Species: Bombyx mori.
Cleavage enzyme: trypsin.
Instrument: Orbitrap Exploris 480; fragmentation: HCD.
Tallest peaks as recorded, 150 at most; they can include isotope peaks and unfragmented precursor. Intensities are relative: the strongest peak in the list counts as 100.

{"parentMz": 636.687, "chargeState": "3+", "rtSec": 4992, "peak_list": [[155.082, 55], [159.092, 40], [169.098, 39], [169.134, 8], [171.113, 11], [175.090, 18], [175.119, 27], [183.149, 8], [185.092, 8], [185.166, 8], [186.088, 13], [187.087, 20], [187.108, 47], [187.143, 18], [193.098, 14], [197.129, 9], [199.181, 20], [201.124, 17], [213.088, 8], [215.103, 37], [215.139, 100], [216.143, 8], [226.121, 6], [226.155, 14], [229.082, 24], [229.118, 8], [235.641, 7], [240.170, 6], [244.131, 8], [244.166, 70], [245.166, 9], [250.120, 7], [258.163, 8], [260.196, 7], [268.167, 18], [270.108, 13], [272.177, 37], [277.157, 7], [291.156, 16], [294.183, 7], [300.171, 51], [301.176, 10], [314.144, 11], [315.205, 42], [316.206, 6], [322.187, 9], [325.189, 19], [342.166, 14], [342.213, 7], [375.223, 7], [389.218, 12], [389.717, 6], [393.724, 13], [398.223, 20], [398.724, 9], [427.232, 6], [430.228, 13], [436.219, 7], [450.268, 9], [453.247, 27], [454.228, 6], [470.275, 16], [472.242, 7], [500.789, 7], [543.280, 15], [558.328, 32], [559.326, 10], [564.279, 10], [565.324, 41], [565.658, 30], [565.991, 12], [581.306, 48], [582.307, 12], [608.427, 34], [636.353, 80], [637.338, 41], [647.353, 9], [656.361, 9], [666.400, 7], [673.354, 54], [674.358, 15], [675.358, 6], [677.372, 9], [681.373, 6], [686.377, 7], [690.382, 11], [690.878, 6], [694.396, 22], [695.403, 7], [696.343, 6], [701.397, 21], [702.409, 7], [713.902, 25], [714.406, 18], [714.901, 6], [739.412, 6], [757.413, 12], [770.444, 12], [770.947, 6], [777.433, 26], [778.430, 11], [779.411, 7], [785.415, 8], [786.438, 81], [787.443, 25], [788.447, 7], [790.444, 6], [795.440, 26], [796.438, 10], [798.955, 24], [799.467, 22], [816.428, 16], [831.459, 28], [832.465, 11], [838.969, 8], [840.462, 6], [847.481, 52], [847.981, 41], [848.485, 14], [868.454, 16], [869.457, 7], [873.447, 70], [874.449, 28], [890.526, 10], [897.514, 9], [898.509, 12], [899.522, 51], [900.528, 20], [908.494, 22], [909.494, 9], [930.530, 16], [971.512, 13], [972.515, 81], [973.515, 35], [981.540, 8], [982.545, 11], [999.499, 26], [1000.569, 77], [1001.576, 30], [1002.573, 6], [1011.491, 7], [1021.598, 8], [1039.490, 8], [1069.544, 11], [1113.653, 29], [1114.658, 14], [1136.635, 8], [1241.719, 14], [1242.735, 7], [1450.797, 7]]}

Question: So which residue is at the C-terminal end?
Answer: That is lysine (K).

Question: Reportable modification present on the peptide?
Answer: No, nothing to report.

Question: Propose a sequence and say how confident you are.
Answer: VDPGLGQQLTIIDKDAPK
Certainty: confident

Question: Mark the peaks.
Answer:
a2 187.108
b2 215.103
y2-18 226.155
y2 244.166
int. PGL 268.167
int. DPG 270.108
y3 315.205
y3 isotope 316.206
int. PGLG 325.189
y7^2+ 393.724
int. LGQQ 427.232
y4 430.228
y8^2+ 450.268
int. PGLGQ 453.247
int. IDKD 472.242
y9^2+ 500.789
y5 558.328
y5 isotope 559.326
y16^3+ 565.324
y16^3+ isotope 565.658
y16^3+ 2nd isotope 565.991
int. PGLGQQ 581.306
int. PGLGQQ isotope 582.307
y6 673.354
y6 isotope 674.358
y6 2nd isotope 675.358
y13^2+ 713.902
y13^2+ isotope 714.406
y13^2+ 2nd isotope 714.901
y14^2+ 770.444
y14^2+ isotope 770.947
y7 786.438
y7 isotope 787.443
y7 2nd isotope 788.447
y15-17^2+ 790.444
y15^2+ 798.955
y16-17^2+ 838.969
y16^2+ 847.481
y16^2+ isotope 847.981
y16^2+ 2nd isotope 848.485
y8 899.522
y8 isotope 900.528
b9 908.494
b9 isotope 909.494
y9 1000.569
y9 isotope 1001.576
y9 2nd isotope 1002.573
y10 1113.653
y10 isotope 1114.658
y11 1241.719